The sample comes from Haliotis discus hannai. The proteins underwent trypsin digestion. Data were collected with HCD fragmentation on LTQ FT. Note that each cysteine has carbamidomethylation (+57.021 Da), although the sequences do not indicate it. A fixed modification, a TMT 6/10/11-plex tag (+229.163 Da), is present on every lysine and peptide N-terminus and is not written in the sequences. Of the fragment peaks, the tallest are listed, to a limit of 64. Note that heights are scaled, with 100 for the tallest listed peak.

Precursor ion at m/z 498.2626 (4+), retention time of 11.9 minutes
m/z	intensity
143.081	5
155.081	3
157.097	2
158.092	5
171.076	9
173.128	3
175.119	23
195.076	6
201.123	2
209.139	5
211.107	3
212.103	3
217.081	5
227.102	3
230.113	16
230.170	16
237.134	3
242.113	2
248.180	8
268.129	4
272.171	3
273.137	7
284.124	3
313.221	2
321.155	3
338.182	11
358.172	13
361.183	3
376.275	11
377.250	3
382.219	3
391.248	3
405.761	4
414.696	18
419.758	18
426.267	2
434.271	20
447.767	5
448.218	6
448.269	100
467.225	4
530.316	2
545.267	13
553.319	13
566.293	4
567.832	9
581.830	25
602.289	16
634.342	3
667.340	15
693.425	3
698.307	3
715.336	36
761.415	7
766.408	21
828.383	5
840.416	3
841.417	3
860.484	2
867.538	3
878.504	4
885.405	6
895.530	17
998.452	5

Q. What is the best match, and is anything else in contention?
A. RGPLGAGGPP[+15.9949]GP[+15.9949]P[+15.9949]GPSGER
Est. probability: 90%

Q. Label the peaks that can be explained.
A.
ion	m/z
int(P[+15.9949]G-CO)	143.081
int(GP)	155.081
y1-NH3	158.092
int(P[+15.9949]G)	171.076
y1	175.119
int(PP[+15.9949])	211.107
int(GGP)	212.103
int(P[+15.9949]P[+15.9949])	227.102
tag ion	230.170
int(GPS)	242.113
int(GPP[+15.9949])	268.129
y5²⁺	273.137
int(P[+15.9949]GP[+15.9949])	284.124
y7²⁺	358.172
y3	361.183
b6²⁺	391.248
y8²⁺	414.696
b7²⁺	419.758
b2-NH3	426.267
y4	448.218
b8²⁺	448.269
y5	545.267
b10²⁺	553.319
b11²⁺	581.830
y6	602.289
b5-NH3	693.425
y7-NH3	698.307
y7	715.336
y8	828.383
a8	867.538
b8-NH3	878.504
y9	885.405
b8	895.530
y10	998.452

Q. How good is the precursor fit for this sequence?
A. Taking 498.2630 as the calculated m/z, the error equals -0.9 ppm.